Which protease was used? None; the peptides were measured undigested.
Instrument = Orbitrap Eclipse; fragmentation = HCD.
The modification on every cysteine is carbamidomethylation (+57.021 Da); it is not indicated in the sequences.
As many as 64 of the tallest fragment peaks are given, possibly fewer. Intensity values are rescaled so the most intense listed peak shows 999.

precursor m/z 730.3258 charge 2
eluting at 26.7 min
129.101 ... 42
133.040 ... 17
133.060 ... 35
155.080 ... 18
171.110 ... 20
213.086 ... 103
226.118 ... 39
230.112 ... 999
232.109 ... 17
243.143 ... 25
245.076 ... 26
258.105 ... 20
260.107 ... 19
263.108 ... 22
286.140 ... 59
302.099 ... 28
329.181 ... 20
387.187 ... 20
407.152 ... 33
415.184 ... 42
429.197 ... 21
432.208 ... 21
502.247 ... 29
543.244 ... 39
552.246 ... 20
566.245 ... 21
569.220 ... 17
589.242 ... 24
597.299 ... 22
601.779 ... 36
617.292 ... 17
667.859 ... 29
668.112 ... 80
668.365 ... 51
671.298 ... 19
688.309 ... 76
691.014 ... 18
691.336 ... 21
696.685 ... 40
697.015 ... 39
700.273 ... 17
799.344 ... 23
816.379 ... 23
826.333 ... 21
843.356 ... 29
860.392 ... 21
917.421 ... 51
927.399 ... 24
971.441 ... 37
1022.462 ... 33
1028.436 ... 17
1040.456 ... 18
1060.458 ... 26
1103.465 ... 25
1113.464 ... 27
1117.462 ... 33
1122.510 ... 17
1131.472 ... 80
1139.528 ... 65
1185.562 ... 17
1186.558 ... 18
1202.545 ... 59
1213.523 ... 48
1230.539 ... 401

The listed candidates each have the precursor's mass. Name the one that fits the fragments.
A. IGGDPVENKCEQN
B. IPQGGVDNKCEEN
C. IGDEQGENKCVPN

C, peptide IGDEQGENKCVPN. The number of matched b and y ions is 2 for A, 1 for B and 14 for C.

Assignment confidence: near certain
Annotated peaks: 133.060 y1; 171.110 b2; 213.086 y2-17; 230.112 y2; 232.109 int CV-28; 243.143 int NK; 245.076 int DE; 260.107 int CV; 286.140 b3; 302.099 int GDE; 329.181 y3; 387.187 a4; 415.184 b4; 502.247 int NKCV; 543.244 b5; 566.245 b10(2+); 826.333 b8-17; 843.356 b8; 860.392 y7; 917.421 y8; 971.441 b9; 1028.436 y9-17; 1113.464 b10-18; 1131.472 b10; 1202.545 a11; 1213.523 b11-17; 1230.539 b11